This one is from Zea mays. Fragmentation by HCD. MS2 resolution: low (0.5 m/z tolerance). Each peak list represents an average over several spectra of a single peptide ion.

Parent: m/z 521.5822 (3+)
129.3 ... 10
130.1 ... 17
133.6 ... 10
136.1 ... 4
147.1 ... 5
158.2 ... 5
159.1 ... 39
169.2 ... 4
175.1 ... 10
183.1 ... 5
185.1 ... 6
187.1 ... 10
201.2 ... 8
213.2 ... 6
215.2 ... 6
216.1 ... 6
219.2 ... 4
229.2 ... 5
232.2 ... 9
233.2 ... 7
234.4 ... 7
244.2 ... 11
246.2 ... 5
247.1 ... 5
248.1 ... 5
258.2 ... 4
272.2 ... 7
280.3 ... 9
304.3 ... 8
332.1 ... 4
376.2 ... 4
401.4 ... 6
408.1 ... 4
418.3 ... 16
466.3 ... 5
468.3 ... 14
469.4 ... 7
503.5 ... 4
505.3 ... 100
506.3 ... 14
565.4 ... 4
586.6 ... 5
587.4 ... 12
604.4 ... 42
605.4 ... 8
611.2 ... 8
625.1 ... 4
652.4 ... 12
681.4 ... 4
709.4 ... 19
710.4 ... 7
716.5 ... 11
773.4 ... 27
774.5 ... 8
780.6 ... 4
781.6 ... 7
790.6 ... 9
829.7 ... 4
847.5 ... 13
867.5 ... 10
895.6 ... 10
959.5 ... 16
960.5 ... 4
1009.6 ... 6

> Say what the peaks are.
505.3: y4
604.4: y5
159.1: W immonium
773.4: b6
959.5: b7
418.3: y3
506.3: y4+i
847.5: y7
587.4: b4
716.5: b5
175.1: y1
790.6: y6
232.2: y2
201.2: b3(2+)
605.4: y5+i
304.3: b2
774.5: b6+i
215.2: y2-NH3
158.2: y1-NH3
960.5: b7+i

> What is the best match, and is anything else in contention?
1) RM(ox)PWEGWVSWGR, 98%

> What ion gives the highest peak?
The peak at m/z 505.3 is y4: the last 4 residues (SWGR), charge 1+.

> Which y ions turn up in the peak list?
y1, y2, y3, y4, y5, y6 and y7.